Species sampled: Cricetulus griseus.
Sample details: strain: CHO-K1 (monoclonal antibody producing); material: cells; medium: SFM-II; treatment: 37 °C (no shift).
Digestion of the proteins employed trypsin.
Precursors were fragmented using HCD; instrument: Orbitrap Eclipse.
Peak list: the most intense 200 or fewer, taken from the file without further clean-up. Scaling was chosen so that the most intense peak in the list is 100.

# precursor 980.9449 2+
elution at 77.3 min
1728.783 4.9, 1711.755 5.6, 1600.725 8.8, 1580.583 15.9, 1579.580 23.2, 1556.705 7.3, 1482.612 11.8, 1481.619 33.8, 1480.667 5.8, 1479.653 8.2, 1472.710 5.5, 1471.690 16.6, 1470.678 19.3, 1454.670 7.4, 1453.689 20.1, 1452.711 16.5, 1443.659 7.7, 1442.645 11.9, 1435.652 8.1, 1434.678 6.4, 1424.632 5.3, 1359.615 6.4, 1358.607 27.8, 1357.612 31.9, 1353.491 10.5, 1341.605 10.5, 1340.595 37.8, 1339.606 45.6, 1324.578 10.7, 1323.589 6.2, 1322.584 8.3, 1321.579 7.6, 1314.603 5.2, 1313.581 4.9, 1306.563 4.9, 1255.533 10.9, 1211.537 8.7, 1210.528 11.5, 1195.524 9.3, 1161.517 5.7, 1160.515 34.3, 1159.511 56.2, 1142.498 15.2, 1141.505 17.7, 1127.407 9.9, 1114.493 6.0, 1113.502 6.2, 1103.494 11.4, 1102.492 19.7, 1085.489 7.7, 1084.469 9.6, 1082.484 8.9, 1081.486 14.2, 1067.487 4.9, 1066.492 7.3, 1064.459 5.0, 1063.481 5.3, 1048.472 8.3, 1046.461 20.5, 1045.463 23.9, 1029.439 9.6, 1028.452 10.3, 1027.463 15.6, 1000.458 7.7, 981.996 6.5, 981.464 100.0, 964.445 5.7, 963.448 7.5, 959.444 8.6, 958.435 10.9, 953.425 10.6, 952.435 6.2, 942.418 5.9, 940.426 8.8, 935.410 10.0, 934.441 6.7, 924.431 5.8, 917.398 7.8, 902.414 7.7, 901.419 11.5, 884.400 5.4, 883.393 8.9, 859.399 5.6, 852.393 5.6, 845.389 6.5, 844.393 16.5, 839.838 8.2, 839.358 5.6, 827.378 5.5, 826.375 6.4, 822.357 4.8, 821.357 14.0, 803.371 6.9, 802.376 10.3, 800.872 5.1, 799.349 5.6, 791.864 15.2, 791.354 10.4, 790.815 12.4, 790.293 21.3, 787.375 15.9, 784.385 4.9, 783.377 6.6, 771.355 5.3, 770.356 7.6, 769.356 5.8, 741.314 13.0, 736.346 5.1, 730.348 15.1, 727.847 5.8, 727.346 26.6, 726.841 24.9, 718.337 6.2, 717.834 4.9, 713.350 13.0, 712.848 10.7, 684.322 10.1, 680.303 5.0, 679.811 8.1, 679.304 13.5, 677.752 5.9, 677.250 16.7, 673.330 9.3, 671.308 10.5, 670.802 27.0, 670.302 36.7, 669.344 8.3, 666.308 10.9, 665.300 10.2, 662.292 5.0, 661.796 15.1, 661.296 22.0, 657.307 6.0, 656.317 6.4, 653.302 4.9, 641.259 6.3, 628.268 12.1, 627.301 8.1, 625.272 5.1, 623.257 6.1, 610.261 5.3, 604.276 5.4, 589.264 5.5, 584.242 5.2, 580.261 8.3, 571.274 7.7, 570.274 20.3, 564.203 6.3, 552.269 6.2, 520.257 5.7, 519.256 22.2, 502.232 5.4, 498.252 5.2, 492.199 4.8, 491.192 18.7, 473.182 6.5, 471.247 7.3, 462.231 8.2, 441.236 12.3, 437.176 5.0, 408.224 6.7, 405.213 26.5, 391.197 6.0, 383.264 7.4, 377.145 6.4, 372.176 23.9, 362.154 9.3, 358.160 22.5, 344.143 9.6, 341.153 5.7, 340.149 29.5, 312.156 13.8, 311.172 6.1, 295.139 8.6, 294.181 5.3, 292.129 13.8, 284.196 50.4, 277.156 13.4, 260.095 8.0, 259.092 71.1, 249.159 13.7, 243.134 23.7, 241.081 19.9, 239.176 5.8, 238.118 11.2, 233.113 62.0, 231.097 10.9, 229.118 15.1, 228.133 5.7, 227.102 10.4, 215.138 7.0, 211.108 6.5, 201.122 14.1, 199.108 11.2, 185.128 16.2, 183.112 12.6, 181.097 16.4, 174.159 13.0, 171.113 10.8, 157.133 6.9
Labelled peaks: 233.11: y2, 362.15: y3, 491.19: y4, 604.28: y5, 802.38: y7, 859.40: y8, 1442.65: y17, 1556.71: y19, 277.16: b2, 405.21: b3, 462.23: b4, 519.26: b5, 673.33: b7, 730.35: b8, 787.38: b9, 844.39: b10, 901.42: b11, 958.44: b12, 1045.46: b13, 1102.49: b14, 1159.51: b15, 1357.61: b17, 1470.68: b18, 1728.78: b20, 344.14: y3-H2O, 473.18: y4-H2O, 1424.63: y17-H2O, 1481.62: y18-H2O, 502.23: b5-NH3, 769.36: b9-H2O, 770.36: b9-NH3, 826.38: b10-H2O, 883.39: b11-H2O, 940.43: b12-H2O, 1027.46: b13-H2O, 1028.45: b13-NH3, 1084.47: b14-H2O, 1141.51: b15-H2O, 1339.61: b17-H2O, 1452.71: b18-H2O, 1453.69: b18-NH3, 1711.76: b20-NH3, 249.16: a2, 340.15: int. EEV-H2O, 358.16: int. EEV, 372.18: int. IEE, 441.24: int. PTIE, 471.25: int. IEEV, 570.27: int. PTIEE, 669.34: int. PTIEEV, 341.15: int. EEV-H2O+i, 492.20: y4+i, 520.26: b5+i, 571.27: int. PTIEE+i, 771.36: b9-NH3+i, 827.38: b10-H2O+i, 845.39: b10+i, 884.40: b11-H2O+i, 959.44: b12+i, 1046.46: b13+i, 1103.49: b14+i, 1160.52: b15+i, 1161.52: b15+2i, 1358.61: b17+i, 1359.62: b17+2i, 1443.66: y17+i, 1471.69: b18+i, 1482.61: y18-H2O+i
Putative peptide: LYQGGPGGGGGGSGGPTIEEVD 0.99
Calculated mass: 1959.8810 Da | Error: -2.9 ppm | Intensity explained: 40% | Cleavages seen: 17 of 21 | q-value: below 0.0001 | Residues the ladder does not order: L1-Y2, P6-G7, P16-T17, V21-D22